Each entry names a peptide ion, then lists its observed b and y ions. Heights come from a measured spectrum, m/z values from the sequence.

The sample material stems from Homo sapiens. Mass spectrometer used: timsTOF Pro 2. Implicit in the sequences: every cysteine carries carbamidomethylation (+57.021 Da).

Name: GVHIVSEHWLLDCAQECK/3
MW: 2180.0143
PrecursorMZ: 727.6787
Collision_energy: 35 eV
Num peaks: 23
307.143 529 y2
407.240 423 b4
430.225 661 b8++
436.186 701 y3
506.309 596 b5
523.264 635 b9++
579.806 443 b10++
593.341 576 b6
635.282 490 y5
661.797 807 y10++
722.383 470 b7
795.312 99 y6
838.364 999 y13++
859.442 377 b8
873.425 549 b15++
887.898 496 y14++
910.339 417 y7
944.440 483 y15++
1012.969 648 y16++
1023.423 66 y8
1045.521 946 b9
1158.605 609 b10
1322.587 212 y10

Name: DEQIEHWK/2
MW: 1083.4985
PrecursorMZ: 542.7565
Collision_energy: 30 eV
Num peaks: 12
245.077 253 b2
333.192 959 y2
373.135 466 b3
470.251 446 y3
486.219 290 b4
599.294 969 y4
615.262 819 b5
712.378 999 y5
752.321 663 b6
840.436 616 y6
938.400 323 b7
969.479 286 y7

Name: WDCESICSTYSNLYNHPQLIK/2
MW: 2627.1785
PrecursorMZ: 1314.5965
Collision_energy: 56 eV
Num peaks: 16
373.281 782 y3
462.144 999 b3
591.187 422 b4
598.392 695 y5
678.219 509 b5
735.451 726 y6
791.303 205 b6
849.494 379 y7
951.333 434 b7
1012.557 440 y8
1125.641 379 y9
1139.413 323 b9
1326.716 248 y11
1489.780 583 y12
1590.828 341 y13
1616.636 453 b13

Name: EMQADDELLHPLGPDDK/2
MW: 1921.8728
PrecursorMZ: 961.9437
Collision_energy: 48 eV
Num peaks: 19
377.167 378 y3
389.149 354 b3
460.186 393 b4
474.219 397 y4
531.241 716 y5
575.213 303 b5
644.325 236 y6
690.240 216 b6
741.378 999 y7
819.283 287 b7
878.437 413 y8
932.367 322 b8
991.521 374 y9
1045.451 134 b9
1182.510 122 b10
1233.647 236 y11
1392.646 181 b12
1463.701 201 y13
1534.738 35 y14

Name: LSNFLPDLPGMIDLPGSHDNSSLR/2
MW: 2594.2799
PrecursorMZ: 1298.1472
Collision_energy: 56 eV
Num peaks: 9
462.235 999 b4
575.319 504 b5
576.310 730 y5
900.483 361 b8
997.535 487 b9
1069.502 756 y10
1297.613 680 y12
1298.681 479 b12
1695.812 588 y16

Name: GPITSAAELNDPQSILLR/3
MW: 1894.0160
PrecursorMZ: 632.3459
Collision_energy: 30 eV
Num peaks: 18
369.213 782 b4
401.287 730 y3
413.761 993 y7++
471.274 802 y8++
514.371 624 y4
527.282 999 b6
584.838 579 y10++
598.320 624 b7
601.403 421 y5
727.362 959 b8
729.462 651 y6
826.515 440 y7
840.446 821 b9
919.505 973 y17++
941.541 276 y8
954.489 552 b10
1055.584 585 y9
1069.516 322 b11

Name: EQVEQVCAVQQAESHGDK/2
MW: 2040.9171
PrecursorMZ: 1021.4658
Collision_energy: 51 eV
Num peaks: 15
357.177 775 b3
456.220 263 y4
486.219 416 b4
543.252 999 y5
614.278 455 b5
672.295 749 y6
713.346 295 b6
743.332 717 y7
871.390 352 y8
999.449 403 y9
1098.517 391 y10
1169.555 365 y11
1329.585 218 y12
1428.654 448 y13
1556.712 340 y14